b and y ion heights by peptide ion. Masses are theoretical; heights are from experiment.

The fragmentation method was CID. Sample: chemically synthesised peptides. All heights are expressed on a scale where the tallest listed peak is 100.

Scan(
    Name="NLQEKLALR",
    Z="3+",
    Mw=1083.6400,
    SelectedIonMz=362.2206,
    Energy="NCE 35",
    peakList=[(175.119, 21, "y1"), (180.124, 3, "y3++"), (228.134, 28, "b2"), (236.666, 8, "y4++"), (288.203, 25, "y2"), (300.713, 4, "y5++"), (307.169, 5, "b5++"), (356.193, 74, "b3"), (359.240, 2, "y3"), (399.229, 6, "b7++"), (429.264, 100, "y7++"), (455.771, 3, "b8++"), (472.324, 16, "y4"), (485.235, 10, "b4"), (485.806, 46, "y8++"), (613.330, 7, "b5"), (726.414, 1, "b6")]
)

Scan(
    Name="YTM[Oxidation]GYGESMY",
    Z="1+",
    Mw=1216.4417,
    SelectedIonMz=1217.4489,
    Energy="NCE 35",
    peakList=[(469.175, 8, "b4"), (586.218, 8, "y5"), (632.238, 23, "b5"), (689.260, 8, "b6"), (749.281, 9, "y6"), (806.303, 32, "y7"), (818.303, 47, "b7"), (905.335, 30, "b8"), (953.338, 45, "y8"), (1036.375, 100, "b9"), (1054.386, 8, "y9")]
)

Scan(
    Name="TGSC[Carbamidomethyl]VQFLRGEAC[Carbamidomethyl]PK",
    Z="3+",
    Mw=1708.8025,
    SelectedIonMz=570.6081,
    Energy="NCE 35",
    peakList=[(238.120, 2, "y4++"), (244.166, 3, "y2"), (246.108, 5, "b3"), (404.196, 4, "y3"), (406.139, 4, "b4"), (409.203, 15, "y7++"), (465.745, 14, "y8++"), (475.233, 10, "y4"), (505.208, 7, "b5"), (525.263, 7, "b9++"), (539.279, 40, "y9++"), (553.774, 14, "b10++"), (603.308, 78, "y10++"), (604.276, 13, "y5"), (618.296, 3, "b11++"), (633.266, 4, "b6"), (652.843, 65, "y11++"), (653.814, 12, "b12++"), (661.297, 14, "y6"), (732.858, 81, "y12++"), (733.829, 17, "b13++"), (776.374, 100, "y13++"), (780.334, 3, "b7"), (782.356, 3, "b14++"), (804.885, 35, "y14++"), (893.419, 2, "b8")]
)

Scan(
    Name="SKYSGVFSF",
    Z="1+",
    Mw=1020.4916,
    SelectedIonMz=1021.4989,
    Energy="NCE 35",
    peakList=[(379.198, 11, "b3"), (400.187, 5, "y3"), (466.230, 10, "b4"), (523.251, 7, "b5"), (556.277, 2, "y5"), (622.320, 94, "b6"), (643.309, 9, "y6"), (769.388, 100, "b7"), (806.372, 24, "y7"), (856.420, 80, "b8"), (934.467, 1, "y8")]
)

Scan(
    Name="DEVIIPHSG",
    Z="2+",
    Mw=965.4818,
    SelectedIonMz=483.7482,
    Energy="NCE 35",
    peakList=[(199.095, 2, "y4++"), (245.077, 58, "b2"), (300.130, 4, "y3"), (344.145, 61, "b3"), (361.713, 10, "y7++"), (397.183, 52, "y4"), (426.235, 1, "y8++"), (457.229, 55, "b4"), (510.267, 82, "y5"), (570.313, 34, "b5"), (623.351, 100, "y6"), (722.420, 44, "y7")]
)

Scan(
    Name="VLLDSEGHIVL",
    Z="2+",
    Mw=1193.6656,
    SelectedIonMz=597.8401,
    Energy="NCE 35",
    peakList=[(213.160, 22, "b2"), (231.170, 11, "y2"), (269.671, 1, "y5++"), (326.244, 8, "b3"), (344.254, 2, "y3"), (426.217, 5, "b8++"), (441.271, 12, "b4"), (481.313, 4, "y4"), (482.759, 51, "b9++"), (491.764, 19, "y9++"), (528.303, 2, "b5"), (532.293, 100, "b10++"), (538.335, 14, "y5"), (548.306, 16, "y10++"), (657.345, 7, "b6"), (667.377, 7, "y6"), (714.367, 2, "b7"), (754.409, 15, "y7"), (851.426, 14, "b8"), (869.436, 26, "y8"), (964.510, 54, "b9"), (982.520, 66, "y9"), (1063.578, 20, "b10"), (1095.604, 4, "y10")]
)

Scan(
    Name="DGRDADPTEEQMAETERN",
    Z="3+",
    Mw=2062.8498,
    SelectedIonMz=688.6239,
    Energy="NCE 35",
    peakList=[(258.114, 1, "b5++"), (289.162, 4, "y2"), (414.678, 1, "b8++"), (418.204, 7, "y3"), (425.690, 2, "y7++"), (479.199, 2, "b9++"), (489.719, 2, "y8++"), (515.221, 2, "b5"), (519.252, 15, "y4"), (543.720, 6, "b10++"), (554.240, 2, "y9++"), (607.750, 22, "b11++"), (618.762, 2, "y10++"), (630.248, 26, "b6"), (648.295, 17, "y5"), (669.286, 3, "y11++"), (673.270, 36, "b12++"), (708.788, 35, "b13++"), (717.812, 4, "y12++"), (719.332, 23, "y6"), (773.310, 31, "b14++"), (775.325, 2, "y13++"), (810.844, 3, "y14++"), (823.834, 21, "b15++"), (828.348, 3, "b8"), (850.372, 8, "y7"), (888.355, 19, "b16++"), (957.391, 7, "b9"), (966.405, 100, "b17++"), (974.919, 1, "y17++"), (978.431, 3, "y8"), (1086.433, 2, "b10"), (1107.474, 1, "y9"), (1214.492, 2, "b11")]
)